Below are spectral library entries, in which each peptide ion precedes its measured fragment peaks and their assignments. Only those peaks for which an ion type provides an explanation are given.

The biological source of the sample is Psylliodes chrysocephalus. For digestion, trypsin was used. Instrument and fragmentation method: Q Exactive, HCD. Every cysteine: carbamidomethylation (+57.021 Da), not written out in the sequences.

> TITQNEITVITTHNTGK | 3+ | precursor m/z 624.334
[129.10,3] = y(1)-H2O | [187.14,100] = a(2) | [215.14,23] = b(2) |
[230.11,16] = internal TQ | [244.09,11] = internal NE | [344.16,4] = internal TQN |
[357.18,6] = internal NEI | [419.22,5] = y(4) | [436.24,4] = y(8)++ |
[473.20,9] = internal TQNE | [536.29,3] = y(10)++ | [556.28,7] = y(5) |
[657.33,9] = y(6) | [669.32,4] = b(6)-H2O | [714.38,8] = y(13)++ |
[758.38,20] = y(7) | [769.90,4] = y(14)-NH3++ | [828.93,14] = y(15)++ |
[871.46,19] = y(8) | [970.53,9] = y(9) | [1071.58,21] = y(10) |
[1184.66,6] = y(11) | [1427.74,5] = y(13)
Reliability: 99%